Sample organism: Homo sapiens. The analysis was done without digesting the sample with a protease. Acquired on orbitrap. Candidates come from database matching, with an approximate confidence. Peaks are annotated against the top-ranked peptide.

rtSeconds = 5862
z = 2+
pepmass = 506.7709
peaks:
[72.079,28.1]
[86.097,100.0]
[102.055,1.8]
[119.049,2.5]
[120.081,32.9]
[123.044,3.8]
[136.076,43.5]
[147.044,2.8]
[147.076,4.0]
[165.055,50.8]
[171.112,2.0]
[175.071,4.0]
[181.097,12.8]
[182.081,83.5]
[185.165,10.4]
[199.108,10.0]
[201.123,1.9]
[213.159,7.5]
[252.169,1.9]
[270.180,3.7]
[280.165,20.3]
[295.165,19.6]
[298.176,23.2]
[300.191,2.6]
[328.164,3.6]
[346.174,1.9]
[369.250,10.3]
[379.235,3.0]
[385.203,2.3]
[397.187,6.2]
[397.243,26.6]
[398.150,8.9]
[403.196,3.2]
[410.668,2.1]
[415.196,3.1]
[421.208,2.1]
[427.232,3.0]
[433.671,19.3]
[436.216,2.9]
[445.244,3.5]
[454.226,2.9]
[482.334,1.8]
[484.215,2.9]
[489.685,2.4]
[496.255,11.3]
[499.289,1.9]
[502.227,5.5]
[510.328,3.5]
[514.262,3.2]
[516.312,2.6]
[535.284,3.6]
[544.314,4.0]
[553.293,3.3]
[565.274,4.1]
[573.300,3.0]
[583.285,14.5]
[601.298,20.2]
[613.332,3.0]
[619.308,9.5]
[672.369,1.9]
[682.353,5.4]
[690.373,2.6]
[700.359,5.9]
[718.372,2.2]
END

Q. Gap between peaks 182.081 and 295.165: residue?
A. The gap comes to 113.084. The residue that fits is leucine or isoleucine (L/I), residue mass 113.084.

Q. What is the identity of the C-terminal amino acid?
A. Tyrosine, symbol Y.

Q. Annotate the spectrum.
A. 182.081 y1 | 295.165 y2 | 175.071 b2 | 619.308 b6 | 718.372 b7 | 502.227 b5-H2O | 601.298 b6-H2O | 700.359 b7-H2O | 147.076 a2 | 171.112 int PT-CO | 181.097 int PT-H2O | 185.165 int VI-CO | 199.108 int PT | 201.123 int TV | 213.159 int VI | 280.165 int PTV-H2O | 298.176 int PTV | 300.191 int TVV | 328.164 int FPT-H2O | 346.174 int FPT | 397.243 int PTVV | 445.244 int FPTV | 510.328 int PTVVI | 72.079 immonium V | 86.097 immonium L/I | 120.081 immonium F | 136.076 immonium Y

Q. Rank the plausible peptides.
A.
* SSFPTVVIY, 95%

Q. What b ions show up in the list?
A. b2, b6 and b7.

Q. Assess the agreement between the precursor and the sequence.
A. By calculation the m/z is 506.7711, which means an error of -0.4 ppm.

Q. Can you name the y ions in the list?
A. y1 and y2.

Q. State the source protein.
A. GPN-loop GTPase 1 (GPN1, Q9HCN4), residues 145 to 153.